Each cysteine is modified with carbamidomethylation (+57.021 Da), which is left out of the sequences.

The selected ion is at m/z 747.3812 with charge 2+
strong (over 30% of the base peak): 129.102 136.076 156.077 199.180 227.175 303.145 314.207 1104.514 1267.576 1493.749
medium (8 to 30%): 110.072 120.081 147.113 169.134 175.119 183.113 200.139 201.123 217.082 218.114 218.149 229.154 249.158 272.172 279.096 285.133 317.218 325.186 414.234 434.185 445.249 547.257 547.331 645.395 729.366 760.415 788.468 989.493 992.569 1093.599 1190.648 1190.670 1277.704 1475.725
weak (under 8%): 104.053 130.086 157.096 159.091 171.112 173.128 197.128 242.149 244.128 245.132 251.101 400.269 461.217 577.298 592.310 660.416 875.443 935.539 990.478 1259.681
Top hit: LLYDNDDTNIVAK (confidence 0.99)
Formula: C65H104N16O24
Theoretical neutral mass: 1492.7409 Da
Share of listed intensity explained: 44%
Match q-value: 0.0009
Measured neutral mass: 1492.748 Da
Peptide ends: one end was not made by the enzyme
Assigned peaks: 147.113 = y1; 218.149 = y2; 317.218 = y3; 645.395 = y6; 760.415 = y7; 875.443 = y8; 989.493 = y9; 1104.514 = y10; 1267.576 = y11; 227.175 = b2; 129.102 = y1-H2O; 130.086 = y1-NH3; 200.139 = y2-H2O; 201.123 = y2-NH3; 199.180 = a2; 1493.749 = precursor; 136.076 = Y immonium

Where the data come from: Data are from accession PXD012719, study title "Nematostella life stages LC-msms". Origin (species): Nematostella vectensis. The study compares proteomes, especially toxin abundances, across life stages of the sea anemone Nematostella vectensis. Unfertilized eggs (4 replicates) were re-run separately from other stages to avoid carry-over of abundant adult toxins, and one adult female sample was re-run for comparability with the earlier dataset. Digestion protease: trypsin. Data were collected on Q Exactive. The software merged each recognised isotope cluster into one peak at charge 1.